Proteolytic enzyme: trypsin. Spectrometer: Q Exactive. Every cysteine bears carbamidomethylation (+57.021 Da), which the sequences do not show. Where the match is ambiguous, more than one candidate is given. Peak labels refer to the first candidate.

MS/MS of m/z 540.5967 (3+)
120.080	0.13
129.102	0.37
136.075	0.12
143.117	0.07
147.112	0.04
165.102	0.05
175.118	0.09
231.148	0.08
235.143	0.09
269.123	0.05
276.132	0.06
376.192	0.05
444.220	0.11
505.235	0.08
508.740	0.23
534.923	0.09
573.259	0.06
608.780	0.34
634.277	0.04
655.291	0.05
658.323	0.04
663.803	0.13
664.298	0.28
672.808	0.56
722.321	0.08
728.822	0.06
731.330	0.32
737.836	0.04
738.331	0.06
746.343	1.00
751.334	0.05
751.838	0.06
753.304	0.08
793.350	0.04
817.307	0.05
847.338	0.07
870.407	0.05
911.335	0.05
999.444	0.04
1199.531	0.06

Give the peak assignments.
175.118: y1 +R; 376.192: y3 +NS; 505.235: y4 +E; 634.277: y5 +E; 731.330: y6 +P; 444.220: y7++ +R; 508.740: y8++ +E; 573.259: y9++ +E; 608.780: y10++ +A; 672.808: y11++ +Q; 746.343: y12++ +F; 870.407: y7-NH3; 999.444: y8-NH3; 1199.531: y10-NH3; 663.803: y11-H2O++; 664.298: y11-NH3++; 737.836: y12-NH3++; 534.923: precursor-NH3+++; 276.132: int FQ; 120.080: imm. F; 738.331: y12-NH3++ iso1

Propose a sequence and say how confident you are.
KFQAEERPEENSR, almost certain, 99%